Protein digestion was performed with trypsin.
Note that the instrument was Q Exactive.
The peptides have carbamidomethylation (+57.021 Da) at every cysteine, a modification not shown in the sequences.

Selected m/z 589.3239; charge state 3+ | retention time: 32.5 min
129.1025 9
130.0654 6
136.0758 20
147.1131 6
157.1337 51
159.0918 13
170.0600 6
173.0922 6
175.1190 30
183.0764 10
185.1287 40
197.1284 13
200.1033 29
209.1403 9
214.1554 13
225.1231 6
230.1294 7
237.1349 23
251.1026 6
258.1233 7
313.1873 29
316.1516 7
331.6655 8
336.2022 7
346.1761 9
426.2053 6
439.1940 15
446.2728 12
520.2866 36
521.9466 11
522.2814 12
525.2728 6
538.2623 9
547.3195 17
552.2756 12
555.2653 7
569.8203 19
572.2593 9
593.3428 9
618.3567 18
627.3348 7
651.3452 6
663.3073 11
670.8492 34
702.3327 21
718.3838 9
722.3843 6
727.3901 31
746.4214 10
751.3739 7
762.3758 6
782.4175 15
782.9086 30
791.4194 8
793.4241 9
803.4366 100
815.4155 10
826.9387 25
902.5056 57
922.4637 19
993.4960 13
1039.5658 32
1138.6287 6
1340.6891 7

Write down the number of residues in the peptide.
17 amino acid residues.

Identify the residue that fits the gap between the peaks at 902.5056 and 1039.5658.
The separation is 137.0602, consistent with histidine (H) at residue mass 137.0589.

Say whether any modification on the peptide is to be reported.
No modifications to list.

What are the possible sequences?
IAQLSDVHVGQATSALR - almost certain, 99%

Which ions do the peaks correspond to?
157.13: a2+, 173.09: internal AT, 175.12: y1+, 185.13: b2+, 200.10: internal AQ, 209.14: internal VH-CO, 237.13: internal VH, 313.19: b3+, 316.15: internal LSD, 336.20: internal VHV, 439.19: internal SDVH, 446.27: y4+, 520.29: y10++, 547.32: y5+, 569.82: y11++, 618.36: y6+, 627.33: y12++, 670.85: y13++, 718.38: y14-H2O++, 746.42: y7+, 782.42: y15-H2O++, 782.91: y15-NH3++, 791.42: y15++, 803.44: y8+, 826.94: y16++, 902.51: y9+, 1039.57: y10+, 1138.63: y11+, 1340.69: y13+

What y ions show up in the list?
y1, y4, y5, y6, y7, y8, y9, y10, y11, y12, y13, y15 and y16.